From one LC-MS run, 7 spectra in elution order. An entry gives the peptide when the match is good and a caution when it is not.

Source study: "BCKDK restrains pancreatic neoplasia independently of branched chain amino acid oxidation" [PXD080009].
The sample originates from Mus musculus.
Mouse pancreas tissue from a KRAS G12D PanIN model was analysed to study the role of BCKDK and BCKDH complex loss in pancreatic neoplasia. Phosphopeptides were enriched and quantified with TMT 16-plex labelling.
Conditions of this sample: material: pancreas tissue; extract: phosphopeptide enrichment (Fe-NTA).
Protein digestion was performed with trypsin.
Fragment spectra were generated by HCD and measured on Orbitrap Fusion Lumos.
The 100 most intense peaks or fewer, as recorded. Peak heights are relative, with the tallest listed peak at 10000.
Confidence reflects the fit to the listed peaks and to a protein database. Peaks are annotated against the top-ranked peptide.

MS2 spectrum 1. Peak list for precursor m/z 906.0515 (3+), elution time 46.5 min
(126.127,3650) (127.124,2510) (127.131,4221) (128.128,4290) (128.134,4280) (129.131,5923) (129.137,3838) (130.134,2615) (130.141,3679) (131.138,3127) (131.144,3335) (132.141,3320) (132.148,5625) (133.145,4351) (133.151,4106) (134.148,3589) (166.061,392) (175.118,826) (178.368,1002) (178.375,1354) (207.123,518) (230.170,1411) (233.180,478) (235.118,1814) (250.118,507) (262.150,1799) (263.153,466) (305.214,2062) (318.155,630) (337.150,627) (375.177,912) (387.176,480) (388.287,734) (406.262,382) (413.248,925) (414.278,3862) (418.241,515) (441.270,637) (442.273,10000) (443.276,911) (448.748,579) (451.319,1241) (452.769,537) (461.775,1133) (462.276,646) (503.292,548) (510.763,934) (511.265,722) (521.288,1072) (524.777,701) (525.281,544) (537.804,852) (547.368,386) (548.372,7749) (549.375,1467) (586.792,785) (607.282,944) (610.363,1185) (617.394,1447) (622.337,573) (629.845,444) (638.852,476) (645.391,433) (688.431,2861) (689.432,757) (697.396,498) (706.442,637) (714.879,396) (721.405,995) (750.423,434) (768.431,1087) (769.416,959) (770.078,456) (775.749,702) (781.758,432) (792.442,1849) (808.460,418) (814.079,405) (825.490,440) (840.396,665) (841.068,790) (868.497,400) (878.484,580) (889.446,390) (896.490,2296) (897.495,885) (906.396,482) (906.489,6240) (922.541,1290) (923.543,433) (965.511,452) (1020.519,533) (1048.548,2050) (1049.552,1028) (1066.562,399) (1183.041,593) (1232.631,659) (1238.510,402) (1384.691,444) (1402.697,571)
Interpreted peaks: 451.319 y(1) +K(tmtpro), 548.372 y(2) +P, 1020.519 y(6), 510.763 y(6)²⁺, 442.273 b(1) +(tmtpro)-H, 610.363 b(3) +PA, 697.396 b(4) +S, 768.431 b(5) +A, 896.490 b(6) +Q, 448.748 b(6)²⁺, 617.394 y(3)-H3PO4, 688.431 y(4)-H3PO4, 825.490 y(5)-H3PO4, 413.248 y(5)-H3PO4²⁺, 922.541 y(6)-H3PO4, 461.775 y(6)-H3PO4²⁺, 750.423 b(5)-H2O, 878.484 b(6)-H2O, 965.511 b(7)-H3PO4, 1066.562 b(8)-H3PO4, 414.278 a(1), 868.497 a(6), 207.123 internal PH-CO, 235.118 internal PH, 305.214 tag ion, 126.127 reporter, 127.124 reporter, 127.131 reporter, 128.128 reporter, 128.134 reporter, 129.131 reporter, 129.137 reporter, 130.134 reporter, 130.141 reporter, 131.138 reporter, 131.144 reporter, 132.141 reporter, 132.148 reporter, 133.145 reporter, 133.151 reporter, 134.148 reporter, 443.276 b(1) 13C, 462.276 y(6)-H3PO4²⁺ 13C, 511.265 y(6)²⁺ 13C, 549.375 y(2) 13C, 689.432 y(4)-H3PO4 13C, 897.495 b(6) 13C, 923.543 y(6)-H3PO4 13C
Possible sequences:
* (tmtpro)-HPASAQS(ph)TPS(ph)ST(ph)PHAS(ph)PK(tmtpro) (prob. 25%)
* (tmtpro)-HPASAQS(ph)TPSS(ph)T(ph)PHAS(ph)PK(tmtpro) (prob. 15%)
* (tmtpro)-HPASAQST(ph)PSS(ph)T(ph)PHAS(ph)PK(tmtpro) (prob. 15%)
* (tmtpro)-HPASAQST(ph)PS(ph)ST(ph)PHAS(ph)PK(tmtpro) (prob. 15%)
The site of the modification is ambiguous.

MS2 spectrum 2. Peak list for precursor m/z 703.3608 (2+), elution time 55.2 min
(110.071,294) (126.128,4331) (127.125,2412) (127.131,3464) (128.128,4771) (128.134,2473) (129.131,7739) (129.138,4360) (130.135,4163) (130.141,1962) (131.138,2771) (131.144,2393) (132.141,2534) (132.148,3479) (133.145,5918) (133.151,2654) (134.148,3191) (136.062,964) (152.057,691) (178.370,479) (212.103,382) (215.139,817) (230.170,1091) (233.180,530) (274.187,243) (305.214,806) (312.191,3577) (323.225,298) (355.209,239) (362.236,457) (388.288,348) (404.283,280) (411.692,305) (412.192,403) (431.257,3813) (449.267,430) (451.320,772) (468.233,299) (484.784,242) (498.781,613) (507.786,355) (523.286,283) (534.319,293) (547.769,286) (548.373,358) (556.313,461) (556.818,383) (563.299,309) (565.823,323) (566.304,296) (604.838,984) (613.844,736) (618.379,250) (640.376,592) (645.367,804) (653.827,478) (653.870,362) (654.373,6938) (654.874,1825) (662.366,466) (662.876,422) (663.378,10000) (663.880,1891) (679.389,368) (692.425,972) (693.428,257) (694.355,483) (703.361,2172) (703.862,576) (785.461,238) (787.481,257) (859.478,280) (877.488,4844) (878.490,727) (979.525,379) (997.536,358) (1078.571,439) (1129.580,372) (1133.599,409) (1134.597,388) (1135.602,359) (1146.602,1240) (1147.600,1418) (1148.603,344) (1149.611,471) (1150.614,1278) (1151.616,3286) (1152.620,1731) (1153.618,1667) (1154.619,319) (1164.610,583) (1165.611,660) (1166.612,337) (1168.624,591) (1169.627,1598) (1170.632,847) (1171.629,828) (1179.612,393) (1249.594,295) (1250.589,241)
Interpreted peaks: 215.139 y(2) +PV, 312.191 y(3) +P, 523.286 y(5) +PN, 679.389 y(6) +R, 877.488 y(8) +PT, 362.236 b(1) +(tmtpro)-G, 547.769 b(7)²⁺, 662.366 y(6)-NH3, 859.478 y(8)-H2O, 431.257 b(2)-H3PO4, 785.461 b(5)-H3PO4, 498.781 b(7)-H3PO4²⁺, 654.373 precursor-H3PO4²⁺, 694.355 precursor-H2O²⁺, 703.361 precursor²⁺, 355.209 internal PTR, 566.304 internal PTRPN, 305.214 tag ion, 126.128 reporter, 127.125 reporter, 127.131 reporter, 128.128 reporter, 128.134 reporter, 129.131 reporter, 129.138 reporter, 130.135 reporter, 130.141 reporter, 131.138 reporter, 131.144 reporter, 132.141 reporter, 132.148 reporter, 133.145 reporter, 133.151 reporter, 134.148 reporter, 654.874 precursor-H3PO4²⁺ 13C, 703.862 precursor²⁺ 13C, 878.490 y(8) 13C
Possible sequences:
* (tmtpro)-GS(ph)PTRPNPPV (prob. 99%)
Calculated monoisotopic mass: 1404.7087 Da
Bonds covered: 6 of 9
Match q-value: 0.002
From protein: Dihydropyrimidinase-related protein 3 (Dpysl3, Q62188)
Protein's organism: Mus musculus
Termini: one end was not made by the enzyme
Order not fixed by the main ion series: P3-T4, P6-N7, P9-V10

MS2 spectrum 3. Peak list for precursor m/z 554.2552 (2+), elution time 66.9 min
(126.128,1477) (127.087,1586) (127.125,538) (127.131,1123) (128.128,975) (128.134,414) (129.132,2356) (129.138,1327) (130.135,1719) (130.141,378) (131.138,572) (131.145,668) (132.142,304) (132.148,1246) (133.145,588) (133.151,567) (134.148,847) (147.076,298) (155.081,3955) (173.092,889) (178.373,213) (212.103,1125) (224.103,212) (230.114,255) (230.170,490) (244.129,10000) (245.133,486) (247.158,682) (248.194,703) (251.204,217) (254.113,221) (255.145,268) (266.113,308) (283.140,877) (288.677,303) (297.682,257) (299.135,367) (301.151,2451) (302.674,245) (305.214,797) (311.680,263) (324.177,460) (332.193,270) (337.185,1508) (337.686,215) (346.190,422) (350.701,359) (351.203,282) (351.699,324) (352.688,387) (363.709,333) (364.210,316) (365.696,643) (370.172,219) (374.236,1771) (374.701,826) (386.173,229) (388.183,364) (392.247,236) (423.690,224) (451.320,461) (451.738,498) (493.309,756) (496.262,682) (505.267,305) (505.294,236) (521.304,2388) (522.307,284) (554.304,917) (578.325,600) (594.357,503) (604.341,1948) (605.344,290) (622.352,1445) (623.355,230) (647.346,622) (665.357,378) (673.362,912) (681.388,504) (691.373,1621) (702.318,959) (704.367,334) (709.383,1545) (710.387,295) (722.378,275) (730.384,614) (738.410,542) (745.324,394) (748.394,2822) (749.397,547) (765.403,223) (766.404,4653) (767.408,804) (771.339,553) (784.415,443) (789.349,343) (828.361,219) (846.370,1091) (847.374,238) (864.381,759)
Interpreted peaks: 147.076 y(2) +GA, 244.129 y(3) +P, 301.151 y(4) +G, 388.183 y(5) +S, 864.381 b(5), 283.140 y(4)-H2O, 370.172 y(5)-H2O, 521.304 b(2)-H3PO4, 622.352 b(3)-H3PO4, 702.318 b(3)-H2O, 709.383 b(4)-H3PO4, 789.349 b(4)-H2O, 766.404 b(5)-H3PO4, 846.370 b(5)-H2O, 505.267 precursor-H3PO4²⁺, 212.103 internal GPG, 299.135 internal SGPG, 305.214 tag ion, 126.128 reporter, 127.125 reporter, 127.131 reporter, 128.128 reporter, 128.134 reporter, 129.132 reporter, 129.138 reporter, 130.135 reporter, 130.141 reporter, 131.138 reporter, 131.145 reporter, 132.142 reporter, 132.148 reporter, 133.145 reporter, 133.151 reporter, 134.148 reporter, 245.133 y(3) 13C, 522.307 b(2)-H3PO4 13C, 623.355 b(3)-H3PO4 13C, 710.387 b(4)-H3PO4 13C, 767.408 b(5)-H3PO4 13C, 847.374 b(5)-H2O 13C
Possible sequences:
* (tmtpro)-S(ph)FTSGPGA (prob. 99%)
Calculated monoisotopic mass: 1106.4970 Da
Bonds covered: 4 of 7
From protein: Keratin, type II cytoskeletal 8 (Krt8, P11679)
Protein's organism: Mus musculus
Termini: one end was not made by the enzyme
Order not fixed by the main ion series: S1-T3, G7-A8

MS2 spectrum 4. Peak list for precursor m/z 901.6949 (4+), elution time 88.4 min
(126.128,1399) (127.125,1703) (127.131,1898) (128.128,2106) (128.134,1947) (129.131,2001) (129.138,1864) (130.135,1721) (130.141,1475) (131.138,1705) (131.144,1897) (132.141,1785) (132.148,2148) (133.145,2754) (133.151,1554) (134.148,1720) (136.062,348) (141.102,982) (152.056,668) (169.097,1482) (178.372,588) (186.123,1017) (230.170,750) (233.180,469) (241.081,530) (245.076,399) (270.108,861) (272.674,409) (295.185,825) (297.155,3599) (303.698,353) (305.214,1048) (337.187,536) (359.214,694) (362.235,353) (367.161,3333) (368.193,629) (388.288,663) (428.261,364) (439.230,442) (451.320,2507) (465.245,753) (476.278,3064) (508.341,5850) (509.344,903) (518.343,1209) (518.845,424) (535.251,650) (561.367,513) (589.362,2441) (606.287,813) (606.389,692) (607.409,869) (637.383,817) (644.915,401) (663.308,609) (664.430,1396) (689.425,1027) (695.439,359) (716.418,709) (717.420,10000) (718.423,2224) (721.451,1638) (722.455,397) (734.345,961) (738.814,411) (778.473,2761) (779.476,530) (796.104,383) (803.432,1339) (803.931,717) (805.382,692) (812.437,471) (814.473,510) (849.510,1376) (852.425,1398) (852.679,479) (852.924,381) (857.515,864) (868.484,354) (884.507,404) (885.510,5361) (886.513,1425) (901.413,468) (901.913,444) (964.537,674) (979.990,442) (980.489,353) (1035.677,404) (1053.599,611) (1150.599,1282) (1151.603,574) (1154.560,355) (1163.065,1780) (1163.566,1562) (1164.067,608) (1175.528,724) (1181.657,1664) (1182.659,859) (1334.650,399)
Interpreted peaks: 451.320 y(1) +K(tmtpro), 508.341 y(2) +G, 607.409 y(3) +V, 664.430 y(4) +G, 721.451 y(5) +G, 778.473 y(6) +G, 849.510 y(7) +A, 964.537 y(8) +D, 1150.599 y(10) +GE, 362.235 b(1) +(tmtpro)-G, 476.278 b(2) +N, 589.362 b(3) +L, 717.420 b(4) +Q, 814.473 b(5) +P, 885.510 b(6) +A, 1053.599 b(8) +PA, 1181.657 b(9) +Q, 1334.650 y(12)-H2O, 979.990 y(19)-H3PO4²⁺, 1163.065 y(23)-H3PO4²⁺, 868.484 b(6)-NH3, 561.367 a(3), 689.425 a(4), 857.515 a(6), 141.102 internal PA-CO, 169.097 internal PA, 245.076 internal ED, 270.108 internal PGD, 297.155 internal QPA, 337.187 internal PAPA, 367.161 internal PPGD, 368.193 internal APAQ, 439.230 internal PAAQA, 465.245 internal PAPAQ, 535.251 internal PPGDPA, 305.214 tag ion, 126.128 reporter, 127.125 reporter, 127.131 reporter, 128.128 reporter, 128.134 reporter, 129.131 reporter, 129.138 reporter, 130.135 reporter, 130.141 reporter, 131.138 reporter, 131.144 reporter, 132.141 reporter, 132.148 reporter, 133.145 reporter, 133.151 reporter, 134.148 reporter, 509.344 y(2) 13C, 718.423 b(4) 13C, 722.455 y(5) 13C, 779.476 y(6) 13C, 886.513 b(6) 13C, 980.489 y(19)-H3PO4²⁺ 13C, 1151.603 y(10) 13C, 1163.566 y(23)-H3PO4²⁺ 13C, 1164.067 y(23)-H3PO4²⁺ 13C2, 1182.659 b(9) 13C
Possible sequences:
* (tmtpro)-GNLQPAPAQPPGDPAAQAS(ph)VSN(deam)GEDAGGGVGK(tmtpro) (prob. 90%)
Calculated monoisotopic mass: 3602.7499 Da
Bonds covered: 17 of 31
From protein: Ubiquitin domain-containing protein UBFD1 (Ubfd1, Q78JW9)
Protein's organism: Mus musculus
Order not fixed by the main ion series: P7-A8, P10-N22, G23-E24

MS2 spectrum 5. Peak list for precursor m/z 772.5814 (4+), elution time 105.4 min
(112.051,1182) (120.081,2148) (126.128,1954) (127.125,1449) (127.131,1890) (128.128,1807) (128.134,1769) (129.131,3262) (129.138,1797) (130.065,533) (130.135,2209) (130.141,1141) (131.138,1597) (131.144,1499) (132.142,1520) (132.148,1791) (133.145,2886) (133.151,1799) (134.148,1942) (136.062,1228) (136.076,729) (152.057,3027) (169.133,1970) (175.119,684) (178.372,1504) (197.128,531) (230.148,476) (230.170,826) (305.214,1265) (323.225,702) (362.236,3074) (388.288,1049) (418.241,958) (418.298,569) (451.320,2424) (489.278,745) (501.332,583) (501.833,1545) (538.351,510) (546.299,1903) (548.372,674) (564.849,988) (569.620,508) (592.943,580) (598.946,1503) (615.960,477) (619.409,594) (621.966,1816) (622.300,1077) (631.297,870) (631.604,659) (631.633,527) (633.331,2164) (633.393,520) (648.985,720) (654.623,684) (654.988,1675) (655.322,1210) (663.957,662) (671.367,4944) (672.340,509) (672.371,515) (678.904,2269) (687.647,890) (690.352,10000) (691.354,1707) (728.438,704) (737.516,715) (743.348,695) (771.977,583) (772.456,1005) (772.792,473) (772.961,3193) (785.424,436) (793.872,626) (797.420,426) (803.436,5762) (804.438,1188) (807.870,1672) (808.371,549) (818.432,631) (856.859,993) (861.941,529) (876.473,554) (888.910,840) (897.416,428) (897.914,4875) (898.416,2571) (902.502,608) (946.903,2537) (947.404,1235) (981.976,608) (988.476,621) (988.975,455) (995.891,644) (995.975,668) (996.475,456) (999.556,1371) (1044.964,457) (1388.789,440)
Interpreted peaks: 175.119 y(1) +R, 418.241 y(4) +SVG, 489.278 y(5) +A, 546.299 y(6) +G, 633.331 y(7) +S, 690.352 y(8) +G, 803.436 y(9) +L, 902.502 y(10) +V, 999.556 y(11) +P, 362.236 b(1) +(tmtpro)-G, 671.367 b(4) +PPD, 818.432 b(5) +F, 672.340 y(8)-H2O, 785.424 y(9)-H2O, 797.420 y(16)-H3PO4²⁺, 861.941 y(17)-H3PO4²⁺, 856.859 b(12)-H3PO4²⁺, 995.891 b(14)-H3PO4²⁺, 120.081 Imm-F, 305.214 tag ion, 126.128 reporter, 127.125 reporter, 127.131 reporter, 128.128 reporter, 128.134 reporter, 129.131 reporter, 129.138 reporter, 130.135 reporter, 130.141 reporter, 131.138 reporter, 131.144 reporter, 132.142 reporter, 132.148 reporter, 133.145 reporter, 133.151 reporter, 134.148 reporter, 672.371 b(4) 13C, 691.354 y(8) 13C, 804.438 y(9) 13C
Possible sequences:
* (tmtpro)-GPPDFS(ph)S(ph)DEEREPT(ph)PVLGSGASVGR (prob. 98%)
Calculated monoisotopic mass: 3086.2997 Da
Bonds covered: 12 of 24
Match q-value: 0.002
From protein: Lamina-associated polypeptide 2, isoforms alpha/zeta (Tmpo, Q61033)
Protein's organism: Mus musculus
Order not fixed by the main ion series: P2-D4, S6-T14, S22-G24

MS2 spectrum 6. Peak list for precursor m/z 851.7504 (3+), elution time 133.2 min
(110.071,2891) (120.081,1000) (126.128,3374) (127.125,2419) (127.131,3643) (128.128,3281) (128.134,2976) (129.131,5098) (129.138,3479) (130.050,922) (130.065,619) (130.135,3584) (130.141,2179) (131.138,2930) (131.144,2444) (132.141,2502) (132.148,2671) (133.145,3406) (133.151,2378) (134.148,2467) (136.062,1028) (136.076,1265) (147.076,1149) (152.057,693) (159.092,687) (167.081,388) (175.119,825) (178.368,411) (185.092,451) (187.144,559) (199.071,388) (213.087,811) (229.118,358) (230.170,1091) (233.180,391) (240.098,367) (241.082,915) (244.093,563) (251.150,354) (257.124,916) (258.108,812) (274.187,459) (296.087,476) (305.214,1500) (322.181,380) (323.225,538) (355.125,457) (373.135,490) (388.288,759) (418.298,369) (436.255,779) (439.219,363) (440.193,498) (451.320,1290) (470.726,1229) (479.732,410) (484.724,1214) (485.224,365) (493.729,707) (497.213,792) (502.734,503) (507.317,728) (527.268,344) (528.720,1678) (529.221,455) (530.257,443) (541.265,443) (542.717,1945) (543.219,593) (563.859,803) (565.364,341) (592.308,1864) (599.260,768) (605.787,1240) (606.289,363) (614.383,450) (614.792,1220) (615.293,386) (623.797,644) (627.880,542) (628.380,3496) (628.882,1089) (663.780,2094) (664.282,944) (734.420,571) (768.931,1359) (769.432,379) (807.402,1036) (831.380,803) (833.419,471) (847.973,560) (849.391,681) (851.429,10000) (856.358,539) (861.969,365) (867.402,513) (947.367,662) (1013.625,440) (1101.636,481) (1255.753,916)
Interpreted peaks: 147.076 y(1) +Q, 1013.625 b(3) +(tmtpro)-K(tmtpro)EF, 507.317 b(3)²⁺, 563.859 b(4)²⁺ +L, 1255.753 b(5) +E, 628.380 b(5)²⁺, 734.420 b(7)²⁺ +PD, 257.124 y(2)-H2O, 258.108 y(2)-NH3, 373.135 y(3)-NH3, 768.931 b(8)-H3PO4²⁺, 861.969 b(9)-H3PO4²⁺, 120.081 Imm-F, 159.092 Imm-W, 305.214 tag ion, 126.128 reporter, 127.125 reporter, 127.131 reporter, 128.128 reporter, 128.134 reporter, 129.131 reporter, 129.138 reporter, 130.135 reporter, 130.141 reporter, 131.138 reporter, 131.144 reporter, 132.141 reporter, 132.148 reporter, 133.145 reporter, 133.151 reporter, 134.148 reporter, 628.882 b(5)²⁺ 13C, 769.432 b(8)-H3PO4²⁺ 13C
Possible sequences:
* (tmtpro)-K(tmtpro)EFLEPDS(ph)WETLDQQ (prob. 98%)
Calculated monoisotopic mass: 2552.2333 Da
Bonds covered: 5 of 14
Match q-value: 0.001
From protein: Nucleobindin-2 (Nucb2, P81117)
Protein's organism: Mus musculus
Termini: one end was not made by the enzyme
Order not fixed by the main ion series: K1-F3, P6-D7, S8-Q14

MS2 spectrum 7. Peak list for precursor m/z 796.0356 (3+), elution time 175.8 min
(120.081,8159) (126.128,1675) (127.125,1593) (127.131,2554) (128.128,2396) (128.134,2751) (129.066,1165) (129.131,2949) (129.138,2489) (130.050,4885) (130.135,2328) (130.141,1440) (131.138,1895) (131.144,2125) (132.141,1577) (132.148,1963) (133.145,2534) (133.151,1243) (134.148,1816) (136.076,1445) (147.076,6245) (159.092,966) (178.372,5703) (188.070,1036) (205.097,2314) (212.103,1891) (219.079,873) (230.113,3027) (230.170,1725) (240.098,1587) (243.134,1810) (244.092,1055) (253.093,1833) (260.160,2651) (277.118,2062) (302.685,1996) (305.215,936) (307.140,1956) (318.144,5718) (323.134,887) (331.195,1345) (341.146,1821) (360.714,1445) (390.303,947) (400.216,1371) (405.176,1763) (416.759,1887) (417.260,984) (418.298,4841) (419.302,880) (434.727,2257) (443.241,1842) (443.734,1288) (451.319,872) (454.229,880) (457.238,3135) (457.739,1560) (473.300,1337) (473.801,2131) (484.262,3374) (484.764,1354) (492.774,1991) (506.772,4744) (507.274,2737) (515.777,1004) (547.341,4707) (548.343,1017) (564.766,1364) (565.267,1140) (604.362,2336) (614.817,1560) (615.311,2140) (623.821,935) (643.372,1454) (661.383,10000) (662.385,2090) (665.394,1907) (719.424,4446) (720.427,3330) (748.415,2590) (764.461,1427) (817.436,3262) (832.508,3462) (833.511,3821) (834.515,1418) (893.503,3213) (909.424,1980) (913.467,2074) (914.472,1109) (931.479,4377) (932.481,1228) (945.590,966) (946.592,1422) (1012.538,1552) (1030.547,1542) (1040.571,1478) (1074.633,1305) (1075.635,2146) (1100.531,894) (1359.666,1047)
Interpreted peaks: 147.076 y(1) +Q, 260.160 y(2) +I, 418.298 b(1) +(tmtpro)-I, 547.341 b(2) +E, 604.362 b(3) +G, 661.383 b(4) +G, 748.415 b(5) +S, 129.066 y(1)-H2O, 243.134 y(2)-NH3, 643.372 b(4)-H2O, 817.436 b(6)-H3PO4, 931.479 b(7)-H3PO4, 1030.547 b(8)-H3PO4, 390.303 a(1), 244.092 internal EGG, 405.176 internal FEQ, 120.081 Imm-F, 305.215 tag ion, 126.128 reporter, 127.125 reporter, 127.131 reporter, 128.128 reporter, 128.134 reporter, 129.131 reporter, 129.138 reporter, 130.135 reporter, 130.141 reporter, 131.138 reporter, 131.144 reporter, 132.141 reporter, 132.148 reporter, 133.145 reporter, 133.151 reporter, 134.148 reporter, 419.302 b(1) 13C, 548.343 b(2) 13C, 662.385 b(4) 13C, 932.481 b(7)-H3PO4 13C
Possible sequences:
* (tmtpro)-IEGGSS(ph)NVFSMFEQTQIQ (prob. 99%)
Calculated monoisotopic mass: 2385.0884 Da
Bonds covered: 7 of 17
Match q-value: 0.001
Termini: one end was not made by the enzyme
Order not fixed by the main ion series: S6-Q16